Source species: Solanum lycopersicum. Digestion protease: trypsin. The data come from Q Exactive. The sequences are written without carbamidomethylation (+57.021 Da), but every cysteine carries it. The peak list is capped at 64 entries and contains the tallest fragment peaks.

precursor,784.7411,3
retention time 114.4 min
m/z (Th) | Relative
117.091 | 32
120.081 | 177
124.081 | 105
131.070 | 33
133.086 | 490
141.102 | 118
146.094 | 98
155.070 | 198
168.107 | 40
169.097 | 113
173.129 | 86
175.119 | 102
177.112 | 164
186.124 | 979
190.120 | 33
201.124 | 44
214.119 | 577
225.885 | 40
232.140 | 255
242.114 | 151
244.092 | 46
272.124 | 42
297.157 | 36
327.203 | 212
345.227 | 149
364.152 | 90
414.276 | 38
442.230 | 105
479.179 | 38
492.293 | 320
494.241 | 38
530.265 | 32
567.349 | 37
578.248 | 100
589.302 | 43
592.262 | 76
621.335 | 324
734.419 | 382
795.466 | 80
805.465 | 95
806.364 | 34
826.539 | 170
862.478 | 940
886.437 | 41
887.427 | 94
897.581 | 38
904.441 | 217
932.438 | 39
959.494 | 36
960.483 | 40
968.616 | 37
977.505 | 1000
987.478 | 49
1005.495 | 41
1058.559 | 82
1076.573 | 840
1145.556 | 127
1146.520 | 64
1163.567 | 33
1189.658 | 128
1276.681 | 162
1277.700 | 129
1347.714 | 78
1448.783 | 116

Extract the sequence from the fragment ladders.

The precursor appears at m/z 784.7411 with charge 3+; its neutral mass is 2351.201 Da.

y series (read from the C-terminus; start 19.018, water plus a proton):
y1 175.119: +156.101 = R
y2 232.140: +57.021 = G
y3 345.227: +113.087 = L/I
y4 492.293: +147.066 = F
y5 621.335: +129.042 = E
y6 734.419: +113.084 = L/I
y7 805.465: +71.046 = A
y8 862.478: +57.013 = G
y9 977.505: +115.027 = D
y10 1076.573: +99.068 = V
y11 1189.658: +113.085 = L/I
y12 1276.681: +87.023 = S
y14 1448.783: +172.102 = a mass that would fit A + T
Subtract the last y ion from the whole peptide (MH+): 903.43 = a gap, not read here

Starting from a proton (1.007), the b series reads from the N-terminus:
b2 214.119: +213.112 = a mass that would fit G + R, or N + V
b3 327.203: +113.084 = L/I
b4 442.230: +115.027 = D
b5 589.302: +147.072 = F
b ion 904.441: +315.139 = a mass that would fit E + W
b ion 1005.495: +101.054 = T
b ion 1163.567: +158.072 = a mass that would fit A + S, or G + T

Given the precursor mass, the b ion at 1005.495 and the y ion at 1276.681 break bonds that are 71.04 apart: A

Reading, N- to C-terminus: <213.112>LDF<315.139>TASLVDGALEFLGR (unresolved stretches are given as masses). Any L could be I.

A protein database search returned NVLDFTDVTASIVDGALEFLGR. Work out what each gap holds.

Gap 213.112 -> NV (213.111)
Gap 315.139 -> TDV (315.143)
Peptide mass: 2351.201 Da (calculated).

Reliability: 99%
Assignments:
* 120.081 = Imm-F
* 173.129 = VT-CO internal
* 175.119 = y1
* 186.124 = a2
* 201.124 = VT internal
* 214.119 = b2
* 232.140 = y2
* 244.092 = DGA internal
* 272.124 = VDG internal
* 327.203 = b3
* 345.227 = y3
* 364.152 = DFT internal
* 442.230 = b4
* 479.179 = DFTD internal
* 492.293 = y4
* 589.302 = b5
* 621.335 = y5
* 734.419 = y6
* 805.465 = y7
* 862.478 = y8
* 886.437 = b8-H2O
* 904.441 = b8
* 959.494 = y9-H2O
* 960.483 = y9-NH3
* 977.505 = y9
* 987.478 = b9-H2O
* 1005.495 = b9
* 1058.559 = y10-H2O
* 1076.573 = y10
* 1145.556 = b11-H2O
* 1163.567 = b11
* 1189.658 = y11
* 1276.681 = y12
* 1448.783 = y14